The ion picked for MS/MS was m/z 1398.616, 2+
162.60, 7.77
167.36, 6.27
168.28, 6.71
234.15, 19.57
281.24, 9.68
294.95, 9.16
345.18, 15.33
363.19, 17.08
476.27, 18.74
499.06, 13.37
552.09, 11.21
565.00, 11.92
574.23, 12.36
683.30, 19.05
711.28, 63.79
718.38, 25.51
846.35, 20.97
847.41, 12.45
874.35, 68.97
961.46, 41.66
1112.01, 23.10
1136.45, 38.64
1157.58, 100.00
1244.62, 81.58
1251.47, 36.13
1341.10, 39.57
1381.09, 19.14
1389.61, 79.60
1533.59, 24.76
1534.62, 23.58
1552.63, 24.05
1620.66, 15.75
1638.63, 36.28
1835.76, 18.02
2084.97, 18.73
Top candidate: DSGQWHYFDDNSVSPVNENQIESK with an M+1 precursor - 90%
PTMs: none
Theoretical neutral mass: 2794.2107 Da
Explained intensity: 78%
Bond coverage: 13 of 23
Organism: Homo sapiens
Precursor neutral mass: 2795.217 Da (M+1 peak)
Stretches of unproven order: D1-W5, F8-D9, N11-V13, P15-V16, N19-Q20, S23-K24
Peaks accounted for:
162.60, 7.77 = ?
167.36, 6.27 = ?
168.28, 6.71 = ?
234.15, 19.57 = y2+
281.24, 9.68 = ?
294.95, 9.16 = ?
345.18, 15.33 = y3-H2O+
363.19, 17.08 = y3+
476.27, 18.74 = y4+
499.06, 13.37 = ?
552.09, 11.21 = ?
565.00, 11.92 = ?
574.23, 12.36 = b5+
683.30, 19.05 = ?
711.28, 63.79 = b6+
718.38, 25.51 = y6+
846.35, 20.97 = a7+
847.41, 12.45 = y7+
874.35, 68.97 = b7+
961.46, 41.66 = y8+
1112.01, 23.10 = ?
1136.45, 38.64 = b9+
1157.58, 100.00 = y10+
1244.62, 81.58 = y11+
1251.47, 36.13 = b10+
1341.10, 39.57 = ?
1381.09, 19.14 = ?
1389.61, 79.60 = precursor-NH3++
1533.59, 24.76 = b13-H2O+
1534.62, 23.58 = b13-NH3+
1552.63, 24.05 = ?
1620.66, 15.75 = b14-H2O+
1638.63, 36.28 = b14+
1835.76, 18.02 = ?
2084.97, 18.73 = y18+

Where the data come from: The sample originates from Homo sapiens. Protein digestion was performed with trypsin. Fragment ions were generated by HCD.